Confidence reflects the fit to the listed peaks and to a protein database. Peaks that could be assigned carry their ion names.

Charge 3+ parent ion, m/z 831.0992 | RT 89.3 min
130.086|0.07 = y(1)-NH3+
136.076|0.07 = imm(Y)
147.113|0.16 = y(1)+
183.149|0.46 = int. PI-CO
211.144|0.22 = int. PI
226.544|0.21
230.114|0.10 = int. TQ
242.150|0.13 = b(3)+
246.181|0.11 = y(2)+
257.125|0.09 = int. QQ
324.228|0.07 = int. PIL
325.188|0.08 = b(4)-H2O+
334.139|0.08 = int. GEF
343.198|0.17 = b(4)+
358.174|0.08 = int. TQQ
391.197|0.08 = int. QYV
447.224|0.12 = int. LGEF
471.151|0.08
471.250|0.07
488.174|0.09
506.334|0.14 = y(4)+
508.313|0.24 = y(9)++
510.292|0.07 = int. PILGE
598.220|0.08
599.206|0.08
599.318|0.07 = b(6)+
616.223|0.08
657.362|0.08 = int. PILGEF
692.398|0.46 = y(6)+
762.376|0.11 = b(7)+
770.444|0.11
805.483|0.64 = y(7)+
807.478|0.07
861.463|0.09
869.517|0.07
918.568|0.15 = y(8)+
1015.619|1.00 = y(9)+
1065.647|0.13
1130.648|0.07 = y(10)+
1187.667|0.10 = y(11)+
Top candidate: GALTQQYVQGGSNGDPILGEFLVK
Estimated probability: 0.99
Chemical formula: C111H175N29O36
Share of listed intensity explained: 82%
Bonds covered: 13 of 23
Stretches of unproven order: G1-L3, V8-N13, G19-E20, F21-L22

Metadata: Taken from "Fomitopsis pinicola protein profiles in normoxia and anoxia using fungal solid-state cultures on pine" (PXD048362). Biological source: Fomitopsis pinicola. The enzyme used for digestion was trypsin. Spectra from Orbitrap Exploris 480.